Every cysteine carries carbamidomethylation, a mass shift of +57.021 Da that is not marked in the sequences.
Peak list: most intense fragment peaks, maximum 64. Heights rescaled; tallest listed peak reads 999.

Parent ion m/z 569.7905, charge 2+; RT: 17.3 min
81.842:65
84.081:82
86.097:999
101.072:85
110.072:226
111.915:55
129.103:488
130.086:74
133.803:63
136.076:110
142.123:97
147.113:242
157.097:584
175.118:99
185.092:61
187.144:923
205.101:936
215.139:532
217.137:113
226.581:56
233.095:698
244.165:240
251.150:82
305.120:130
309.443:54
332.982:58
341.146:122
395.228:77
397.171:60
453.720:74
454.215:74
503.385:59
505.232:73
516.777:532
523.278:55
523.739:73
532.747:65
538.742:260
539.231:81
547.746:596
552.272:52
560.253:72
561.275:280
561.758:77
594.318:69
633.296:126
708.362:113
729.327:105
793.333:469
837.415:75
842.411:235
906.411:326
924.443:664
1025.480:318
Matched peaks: 84.081 -> immonium K-NH3, 86.097 -> immonium L/I, 101.072 -> immonium Q, 129.103 -> y1-H2O, 130.086 -> y1-NH3, 147.113 -> y1, 187.144 -> a2, 215.139 -> b2, 395.228 -> y3, 453.720 -> y8-H2O^2, 454.215 -> y8-NH3^2, 523.278 -> y4, 561.275 -> prec-NH3^2, 594.318 -> y5, 708.362 -> y6, 837.415 -> y7, 924.443 -> y8, 1025.480 -> y9
Best match: ITSENAQTFK (firm)
Mods: none
Formula: C49H79N13O18
Monoisotopic mass: 1137.5666 Da
Error: -0.1 ppm
Intensity explained: 42%
Cleavages seen: 8 of 9
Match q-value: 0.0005
Source protein: Ig-like domain-containing protein (PSYICH_LOCUS13317, A0A9P0D3B4)
Taxon: Psylliodes chrysocephalus
Measured neutral mass: 1137.566 Da
Order not fixed by the main ion series: T8-F9

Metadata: The sample was taken from Psylliodes chrysocephalus. Sample details: material: whole body, adult females (pool of 4). Digestion protease: trypsin. The instrument in this experiment was Q Exactive; ions were fragmented by HCD.